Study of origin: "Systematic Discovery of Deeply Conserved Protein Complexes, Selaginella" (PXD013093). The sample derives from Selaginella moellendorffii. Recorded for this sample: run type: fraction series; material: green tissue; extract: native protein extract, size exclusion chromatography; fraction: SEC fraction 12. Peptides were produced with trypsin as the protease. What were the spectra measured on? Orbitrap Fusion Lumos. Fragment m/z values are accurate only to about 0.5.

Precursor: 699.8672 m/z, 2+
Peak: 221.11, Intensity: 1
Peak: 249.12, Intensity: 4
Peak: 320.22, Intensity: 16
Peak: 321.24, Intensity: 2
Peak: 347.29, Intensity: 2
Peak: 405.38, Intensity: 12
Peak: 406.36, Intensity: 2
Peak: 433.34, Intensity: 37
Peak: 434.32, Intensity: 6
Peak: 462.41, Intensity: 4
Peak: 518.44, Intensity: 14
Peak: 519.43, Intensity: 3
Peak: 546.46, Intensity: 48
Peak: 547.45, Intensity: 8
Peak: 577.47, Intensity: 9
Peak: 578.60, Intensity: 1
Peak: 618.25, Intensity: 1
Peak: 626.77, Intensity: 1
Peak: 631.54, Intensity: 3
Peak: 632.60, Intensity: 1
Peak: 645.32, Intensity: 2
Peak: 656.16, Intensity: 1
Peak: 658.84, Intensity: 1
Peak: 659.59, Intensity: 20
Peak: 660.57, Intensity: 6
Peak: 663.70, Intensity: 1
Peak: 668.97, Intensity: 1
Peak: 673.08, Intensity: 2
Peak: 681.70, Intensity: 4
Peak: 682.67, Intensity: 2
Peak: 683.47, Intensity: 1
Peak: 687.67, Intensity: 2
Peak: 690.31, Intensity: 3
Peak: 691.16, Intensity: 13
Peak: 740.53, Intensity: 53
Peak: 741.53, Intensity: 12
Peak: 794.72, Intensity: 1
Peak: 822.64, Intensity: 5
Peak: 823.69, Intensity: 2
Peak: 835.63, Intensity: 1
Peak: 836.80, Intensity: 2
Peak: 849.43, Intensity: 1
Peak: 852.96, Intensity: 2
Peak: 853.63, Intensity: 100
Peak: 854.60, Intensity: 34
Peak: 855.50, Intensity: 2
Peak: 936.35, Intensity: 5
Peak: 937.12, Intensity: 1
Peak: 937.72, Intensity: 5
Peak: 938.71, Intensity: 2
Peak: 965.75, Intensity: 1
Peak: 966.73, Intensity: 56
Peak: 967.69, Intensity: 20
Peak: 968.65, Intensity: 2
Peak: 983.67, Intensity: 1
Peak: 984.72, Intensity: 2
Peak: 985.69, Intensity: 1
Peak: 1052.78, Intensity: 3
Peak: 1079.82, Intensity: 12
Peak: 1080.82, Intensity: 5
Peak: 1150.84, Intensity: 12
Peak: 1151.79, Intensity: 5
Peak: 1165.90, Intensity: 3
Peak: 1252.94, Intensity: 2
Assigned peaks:
mz,ion
462.41,y4
577.47,y5
740.53,y6
853.63,y7
966.73,y8
1079.82,y9
1150.84,y10
320.22,b3
433.34,b4
546.46,b5
659.59,b6
822.64,b7
937.72,b8
1052.78,b9
1165.90,b10
405.38,a4
518.44,a5
631.54,a6
691.16,p-18(2+)
434.32,b4+i
547.45,b5+i
578.60,y5+i
660.57,b6+i
741.53,y6+i
823.69,b7+i
854.60,y7+i
938.71,b8+i
967.69,y8+i
1080.82,y9+i
1151.79,y10+i
Leading candidate: (-17.03)-QHALIIYDDLSK
Chance of being right: 0.99
Modifications: cyclisation to pyroglutamate on the N-terminus | Calculated monoisotopic mass: 1397.7191 Da | Explained intensity: 90% | Cleavages seen: 9 of 11 | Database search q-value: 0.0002 | Protein match: ATP synthase subunit alpha (atpA, C7B2E9) | Position in protein: 255-266 | Protein's organism: Selaginella moellendorffii | Measured neutral mass: 1397.720 Da | Stretches of unproven order: Q1-H2, S11-K12